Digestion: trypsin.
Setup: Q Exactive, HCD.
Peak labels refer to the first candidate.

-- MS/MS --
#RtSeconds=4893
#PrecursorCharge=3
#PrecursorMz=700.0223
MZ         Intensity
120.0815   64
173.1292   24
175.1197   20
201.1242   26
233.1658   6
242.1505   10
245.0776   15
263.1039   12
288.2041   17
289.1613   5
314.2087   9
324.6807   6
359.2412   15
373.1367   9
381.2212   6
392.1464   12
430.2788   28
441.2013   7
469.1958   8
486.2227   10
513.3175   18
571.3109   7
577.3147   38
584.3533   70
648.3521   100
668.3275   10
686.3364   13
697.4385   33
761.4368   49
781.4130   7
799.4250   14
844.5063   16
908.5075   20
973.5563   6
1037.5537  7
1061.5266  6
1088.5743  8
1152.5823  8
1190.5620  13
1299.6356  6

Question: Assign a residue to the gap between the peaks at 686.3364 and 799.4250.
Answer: Taking the difference yields 113.0886, in agreement with leucine or isoleucine (L/I), residue mass 113.0841.

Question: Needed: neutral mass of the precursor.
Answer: 2097.045 Da, obtained as 3 × (m/z − 1.00728).

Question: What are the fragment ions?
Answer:
y1 +R: 175.1197
y2 +I: 288.2041
y3 +A: 359.2412
y4 +A: 430.2788
y5 +M[Oxidation]: 577.3147
y5++: 289.1613
y6 +A: 648.3521
y6++: 324.6807
y7 +L: 761.4368
y7++: 381.2212
y8 +F: 908.5075
y9 +E: 1037.5537
y10 +D: 1152.5823
y11 +F: 1299.6356
b2 +SL: 201.1242
b3 +I: 314.2087
b5 +QE: 571.3109
b6 +D: 686.3364
b7 +I: 799.4250
b9 +FD: 1061.5266
b10 +E: 1190.5620
y5-CH4SO: 513.3175
y6-CH4SO: 584.3533
y7-CH4SO: 697.4385
y8-CH4SO: 844.5063
y9-CH4SO: 973.5563
y10-CH4SO: 1088.5743
b6-H2O: 668.3275
b7-H2O: 781.4130
a2: 173.1292
int(IQ): 242.1505
int(ED): 245.0776
int(FD): 263.1039
int(QED): 373.1367
int(FDE): 392.1464
int(IQED): 486.2227
imm. F: 120.0815

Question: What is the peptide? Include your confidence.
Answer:
* SLIQEDIFDEFLAM[Oxidation]AAIR - very high